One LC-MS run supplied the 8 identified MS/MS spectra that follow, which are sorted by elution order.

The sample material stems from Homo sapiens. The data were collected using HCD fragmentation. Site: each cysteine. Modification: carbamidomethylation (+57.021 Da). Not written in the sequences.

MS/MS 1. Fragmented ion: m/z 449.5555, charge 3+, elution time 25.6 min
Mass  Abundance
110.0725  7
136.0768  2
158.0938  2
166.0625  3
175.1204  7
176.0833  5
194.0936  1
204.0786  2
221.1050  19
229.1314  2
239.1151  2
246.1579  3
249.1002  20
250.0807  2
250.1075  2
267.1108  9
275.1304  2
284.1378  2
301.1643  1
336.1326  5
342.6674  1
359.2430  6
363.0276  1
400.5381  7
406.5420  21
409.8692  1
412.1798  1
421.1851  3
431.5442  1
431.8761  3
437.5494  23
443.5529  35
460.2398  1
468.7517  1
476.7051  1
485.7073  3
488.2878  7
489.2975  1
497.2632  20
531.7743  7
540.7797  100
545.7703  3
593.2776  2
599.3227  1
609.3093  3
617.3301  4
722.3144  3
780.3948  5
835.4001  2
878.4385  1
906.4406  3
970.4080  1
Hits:
#1 EHSGRYEELAR: 99%
PTMs: none | Share of listed intensity explained: 76% | Observed mass: 1345.645 Da
Labelled peaks: 540.7797 = y9++; 443.5529 = precursor-H2O+++; 406.5420 = y10+++; 497.2632 = y8++; 249.1002 = b2-H2O; 267.1108 = b2; 175.1204 = y1; 488.2878 = y4; 531.7743 = y9-H2O++; 110.0725 = H immonium; 359.2430 = y3; 780.3948 = y6; 336.1326 = b3-H2O; 617.3301 = y5; 609.3093 = y10++; 246.1579 = y2; 485.7073 = b8-H2O++; 421.1851 = b7-H2O++; 275.1304 = b5-H2O++; 239.1151 = a2; 158.0938 = y1-NH3; 136.0768 = Y immonium; 284.1378 = b5++; 229.1314 = y2-NH3; 970.4080 = b8-H2O; 460.2398 = y7-NH3++; 599.3227 = y5-H2O; 301.1643 = internal SGR; 468.7517 = y7++

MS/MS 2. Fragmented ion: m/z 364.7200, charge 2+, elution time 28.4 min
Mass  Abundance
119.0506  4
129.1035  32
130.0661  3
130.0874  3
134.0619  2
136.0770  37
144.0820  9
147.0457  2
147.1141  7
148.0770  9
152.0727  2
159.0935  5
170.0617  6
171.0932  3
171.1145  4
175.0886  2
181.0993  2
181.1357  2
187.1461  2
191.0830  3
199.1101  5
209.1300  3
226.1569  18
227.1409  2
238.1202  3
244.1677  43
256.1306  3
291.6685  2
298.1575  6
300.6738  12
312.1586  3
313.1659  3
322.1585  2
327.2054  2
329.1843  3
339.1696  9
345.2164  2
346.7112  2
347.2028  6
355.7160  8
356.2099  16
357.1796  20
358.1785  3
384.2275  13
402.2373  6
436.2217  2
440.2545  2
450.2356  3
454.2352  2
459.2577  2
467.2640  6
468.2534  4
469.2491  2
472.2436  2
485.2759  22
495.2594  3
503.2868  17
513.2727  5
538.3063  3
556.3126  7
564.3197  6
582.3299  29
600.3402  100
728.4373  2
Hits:
#1 KPTGTPK: 99%
PTMs: none | Share of listed intensity explained: 72% | Observed mass: 727.425 Da
Labelled peaks: 600.3402 = y6; 244.1677 = y2; 129.1035 = y1-H2O; 582.3299 = b6; 485.2759 = b5; 357.1796 = internal PTGT; 226.1569 = b2; 503.2868 = y5; 356.2099 = precursor-NH3++; 384.2275 = b4; 300.6738 = y6++; 355.7160 = precursor-H2O++; 147.1141 = y1; 564.3197 = b6-H2O; 402.2373 = y4; 467.2640 = b5-H2O; 199.1101 = internal PT; 468.2534 = b5-NH3; 171.1145 = internal PT-CO; 238.1202 = internal PTG-H2O; 209.1300 = b2-NH3; 256.1306 = internal PTG; 130.0874 = y1-NH3; 345.2164 = y3; 327.2054 = b3; 181.0993 = internal PT-H2O; 454.2352 = internal PTGTP; 227.1409 = y2-NH3; 728.4373 = precursor; 291.6685 = b6++

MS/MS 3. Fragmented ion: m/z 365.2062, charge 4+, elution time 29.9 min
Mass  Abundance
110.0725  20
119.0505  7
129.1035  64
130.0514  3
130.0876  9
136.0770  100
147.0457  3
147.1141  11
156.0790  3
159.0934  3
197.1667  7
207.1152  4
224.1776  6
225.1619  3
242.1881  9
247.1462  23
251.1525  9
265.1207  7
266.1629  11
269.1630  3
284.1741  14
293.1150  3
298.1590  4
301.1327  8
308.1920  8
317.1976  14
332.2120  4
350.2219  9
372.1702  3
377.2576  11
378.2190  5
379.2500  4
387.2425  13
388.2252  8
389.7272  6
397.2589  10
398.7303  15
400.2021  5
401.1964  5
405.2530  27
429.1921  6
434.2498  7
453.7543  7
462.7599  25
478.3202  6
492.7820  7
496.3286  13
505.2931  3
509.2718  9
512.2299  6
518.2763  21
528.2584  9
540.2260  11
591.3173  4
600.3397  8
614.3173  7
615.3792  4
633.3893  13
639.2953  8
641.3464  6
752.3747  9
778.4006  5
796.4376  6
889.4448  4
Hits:
#1 KIYEGAYHVLHK: 99%
PTMs: none | Share of listed intensity explained: 71% | Observed mass: 1456.796 Da
Labelled peaks: 136.0770 = Y immonium; 129.1035 = y1-H2O; 405.2530 = b3; 462.7599 = y8++; 518.2763 = y9-H2O++; 110.0725 = H immonium; 398.7303 = y6++; 317.1976 = y5++; 284.1741 = y2; 633.3893 = y5; 496.3286 = y4; 387.2425 = b3-H2O; 147.1141 = y1; 266.1629 = y2-H2O; 377.2576 = a3; 397.2589 = y3; 130.0876 = y1-NH3; 251.1525 = internal LH; 350.2219 = internal HVL; 242.1881 = b2; 301.1327 = internal YH; 388.2252 = b3-NH3; 434.2498 = y7++; 265.1207 = internal YE-CO; 429.1921 = internal GAYH; 478.3202 = y4-H2O; 224.1776 = b2-H2O; 400.2021 = internal YHV; 591.3173 = b5; 379.2500 = y3-H2O; 372.1702 = internal AYH; 293.1150 = internal YE; 225.1619 = b2-NH3

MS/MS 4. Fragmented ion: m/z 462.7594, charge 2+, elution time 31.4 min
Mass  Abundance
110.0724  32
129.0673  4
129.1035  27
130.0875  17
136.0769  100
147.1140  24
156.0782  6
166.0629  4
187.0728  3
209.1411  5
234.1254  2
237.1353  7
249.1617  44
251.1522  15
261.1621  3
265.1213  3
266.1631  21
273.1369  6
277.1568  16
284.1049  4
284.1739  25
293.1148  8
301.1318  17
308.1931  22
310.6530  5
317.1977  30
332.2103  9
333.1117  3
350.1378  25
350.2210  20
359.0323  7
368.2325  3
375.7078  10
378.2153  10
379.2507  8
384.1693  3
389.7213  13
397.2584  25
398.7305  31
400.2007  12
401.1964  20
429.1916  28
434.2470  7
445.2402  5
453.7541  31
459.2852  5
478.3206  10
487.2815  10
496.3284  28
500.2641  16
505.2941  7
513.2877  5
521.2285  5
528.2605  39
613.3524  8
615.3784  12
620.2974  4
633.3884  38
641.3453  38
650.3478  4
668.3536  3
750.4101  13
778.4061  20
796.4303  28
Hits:
#1 GAYHVLHK: 99%
PTMs: none | Share of listed intensity explained: 73% | Observed mass: 923.504 Da
Labelled peaks: 136.0769 = Y immonium; 528.2605 = b5; 641.3453 = b6; 633.3884 = y5; 110.0724 = H immonium; 398.7305 = y6++; 453.7541 = precursor-H2O++; 317.1977 = y5++; 496.3284 = y4; 429.1916 = b4; 129.1035 = y1-H2O; 284.1739 = y2; 397.2584 = y3; 147.1140 = y1; 266.1631 = y2-H2O; 350.2210 = internal HVL; 401.1964 = a4; 778.4061 = b7; 301.1318 = internal YH; 130.0875 = y1-NH3; 500.2641 = a5; 251.1522 = internal LH; 750.4101 = a7; 400.2007 = internal YHV; 487.2815 = internal HVLH; 478.3206 = y4-H2O; 379.2507 = y3-H2O; 613.3524 = a6; 237.1353 = internal HV; 434.2470 = y7++; 273.1369 = internal YH-CO; 513.2877 = internal YHVL; 209.1411 = internal HV-CO; 129.0673 = b2

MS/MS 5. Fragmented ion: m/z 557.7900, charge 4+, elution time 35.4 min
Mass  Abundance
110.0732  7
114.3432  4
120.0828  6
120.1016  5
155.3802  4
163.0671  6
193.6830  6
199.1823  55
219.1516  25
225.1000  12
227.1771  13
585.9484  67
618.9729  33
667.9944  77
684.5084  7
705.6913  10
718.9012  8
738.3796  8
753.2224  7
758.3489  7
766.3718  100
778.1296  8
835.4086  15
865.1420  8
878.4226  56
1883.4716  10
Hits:
#1 LIFVSHGAGEHSGRYEELAR: 90%
PTMs: none | Share of listed intensity explained: 77% | Observed mass: 2227.131 Da
Labelled peaks: 766.3718 = y14++; 667.9944 = y18+++; 585.9484 = y16+++; 878.4226 = y16++; 199.1823 = a2; 618.9729 = y17+++; 227.1771 = b2; 225.1000 = internal SH; 705.6913 = y19+++; 110.0732 = H immonium; 120.0828 = F immonium

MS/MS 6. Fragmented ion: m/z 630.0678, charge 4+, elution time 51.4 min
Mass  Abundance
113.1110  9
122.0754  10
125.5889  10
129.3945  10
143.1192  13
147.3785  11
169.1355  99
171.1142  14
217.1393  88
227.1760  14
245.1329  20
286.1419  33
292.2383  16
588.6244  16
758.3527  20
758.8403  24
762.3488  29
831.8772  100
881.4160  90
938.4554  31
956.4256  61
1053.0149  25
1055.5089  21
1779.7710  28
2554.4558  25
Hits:
#1 LMGLDLLVFAHDHVGHGQSEGER: 90%
PTMs: none | Share of listed intensity explained: 62% | Observed mass: 2516.242 Da
Labelled peaks: 831.8772 = y15++; 881.4160 = y16++; 217.1393 = a2; 956.4256 = y9; 286.1419 = internal GLD; 762.3488 = y7; 1055.5089 = y10; 245.1329 = b2; 758.3527 = y14++; 227.1760 = internal LL; 171.1142 = internal GL; 143.1192 = internal GL-CO

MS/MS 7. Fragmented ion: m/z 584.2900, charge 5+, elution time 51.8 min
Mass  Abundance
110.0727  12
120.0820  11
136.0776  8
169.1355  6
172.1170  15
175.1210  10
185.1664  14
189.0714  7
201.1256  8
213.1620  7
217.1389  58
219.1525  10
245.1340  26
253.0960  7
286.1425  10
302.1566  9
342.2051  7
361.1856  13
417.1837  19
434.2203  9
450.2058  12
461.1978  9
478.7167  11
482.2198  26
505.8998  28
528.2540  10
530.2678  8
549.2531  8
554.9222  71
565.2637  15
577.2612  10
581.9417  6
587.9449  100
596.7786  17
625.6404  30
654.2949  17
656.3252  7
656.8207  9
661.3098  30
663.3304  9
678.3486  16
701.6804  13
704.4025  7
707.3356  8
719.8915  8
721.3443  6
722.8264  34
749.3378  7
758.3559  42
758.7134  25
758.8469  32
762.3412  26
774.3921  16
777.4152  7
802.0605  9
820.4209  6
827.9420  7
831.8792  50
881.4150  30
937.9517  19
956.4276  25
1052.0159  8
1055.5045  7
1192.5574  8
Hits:
#1 (ac)-ARMLMGLDLLVFAHDHVGHGQSEGER: 90%
PTMs: acetylation on the N-terminus | Share of listed intensity explained: 71% | Observed mass: 2916.414 Da
Labelled peaks: 587.9449 = y16+++; 554.9222 = y15+++; 217.1389 = internal ML-CO; 831.8792 = y15++; 722.8264 = y13++; 881.4150 = y16++; 625.6404 = y17+++; 505.8998 = y14+++; 762.3412 = y7; 482.2198 = y13+++; 245.1340 = internal ML; 956.4276 = y9; 417.1837 = internal MGLD; 937.9517 = y17++; 596.7786 = y11++; 654.2949 = y12++; 185.1664 = internal LV-CO; 701.6804 = y19+++; 361.1856 = y3; 110.0727 = H immonium; 450.2058 = y8++; 478.7167 = y9++; 120.0820 = F immonium; 577.2612 = y5; 528.2540 = y10++; 175.1210 = y1; 286.1425 = internal GLD; 802.0605 = y22+++; 302.1566 = internal LMG; 663.3304 = y18+++; 1192.5574 = y11; 1052.0159 = y19++; 213.1620 = internal LV; 749.3378 = y14-H2O++; 342.2051 = internal LDL; 253.0960 = internal HD; 1055.5045 = y10; 189.0714 = internal MG

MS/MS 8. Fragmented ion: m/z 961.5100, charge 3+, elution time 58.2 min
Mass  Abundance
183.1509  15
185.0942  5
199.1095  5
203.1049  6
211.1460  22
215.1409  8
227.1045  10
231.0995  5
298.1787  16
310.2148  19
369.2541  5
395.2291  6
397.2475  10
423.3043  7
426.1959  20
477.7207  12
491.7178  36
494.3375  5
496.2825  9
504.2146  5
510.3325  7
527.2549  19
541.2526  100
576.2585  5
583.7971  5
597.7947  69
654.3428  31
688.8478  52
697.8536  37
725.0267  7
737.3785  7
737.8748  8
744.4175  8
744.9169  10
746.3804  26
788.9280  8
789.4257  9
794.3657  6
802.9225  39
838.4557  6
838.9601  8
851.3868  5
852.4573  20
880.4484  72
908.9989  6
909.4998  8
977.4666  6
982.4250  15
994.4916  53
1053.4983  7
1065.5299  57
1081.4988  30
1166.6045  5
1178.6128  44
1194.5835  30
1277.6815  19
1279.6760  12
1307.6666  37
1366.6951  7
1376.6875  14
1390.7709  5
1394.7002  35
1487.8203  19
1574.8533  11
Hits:
#1 ERPGHFAGMVLISPLVLANPESATTFK: 90%
PTMs: none | Share of listed intensity explained: 30% | Observed mass: 2881.508 Da
Labelled peaks: 880.4484 = y8; 1065.5299 = y10; 994.4916 = y9; 1178.6128 = y11; 1277.6815 = y12; 310.2148 = internal PLV; 1487.8203 = y14; 298.1787 = internal ISP; 1574.8533 = y15; 744.9169 = y14++ isotope; 397.2475 = internal SPLV; 496.2825 = y4; 744.4175 = y14++; 395.2291 = y3; 977.4666 = y9-NH3; 494.3375 = internal PLVLA; 1390.7709 = y13